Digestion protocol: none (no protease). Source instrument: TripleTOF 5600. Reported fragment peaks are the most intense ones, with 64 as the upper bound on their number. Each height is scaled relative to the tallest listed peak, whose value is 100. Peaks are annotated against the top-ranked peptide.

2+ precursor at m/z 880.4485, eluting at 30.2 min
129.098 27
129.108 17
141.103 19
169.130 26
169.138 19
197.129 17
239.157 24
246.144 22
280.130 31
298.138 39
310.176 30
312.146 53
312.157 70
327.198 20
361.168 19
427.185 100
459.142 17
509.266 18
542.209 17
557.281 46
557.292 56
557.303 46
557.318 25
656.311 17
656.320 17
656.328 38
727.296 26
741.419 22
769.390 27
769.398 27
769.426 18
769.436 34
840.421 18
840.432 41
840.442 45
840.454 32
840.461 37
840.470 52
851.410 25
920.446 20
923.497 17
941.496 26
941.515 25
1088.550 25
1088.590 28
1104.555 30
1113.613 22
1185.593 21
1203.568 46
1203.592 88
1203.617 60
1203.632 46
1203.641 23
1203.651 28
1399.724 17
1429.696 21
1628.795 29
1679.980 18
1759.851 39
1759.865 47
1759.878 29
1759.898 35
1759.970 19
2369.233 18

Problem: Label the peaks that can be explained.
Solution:
y2 +NI 246.14
y3 +D 361.17
y5 +PV 557.29
y8 +TFD 920.45
y10 +LA 1104.56
b6 656.33
b7 +L 769.40
b8 +A 840.44
b9 +T 941.50
b10 +F 1088.55
b11 +D 1203.59
b13 +PV 1399.72
b15 +DN 1628.80
b5-H2O 509.27
b9-H2O 923.50
b11-H2O 1185.59
a2 141.10
a7 741.42
precursor 1759.88
int DPV 312.16
int PTK 327.20
int DPVD 427.19

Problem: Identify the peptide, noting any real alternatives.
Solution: APTKEELATFDPVDNI
Estimated confidence: high

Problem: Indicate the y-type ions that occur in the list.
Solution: y2, y3, y5, y8 and y10.

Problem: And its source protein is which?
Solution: Apolipoprotein M (APOM, O95445), residues 54 to 69.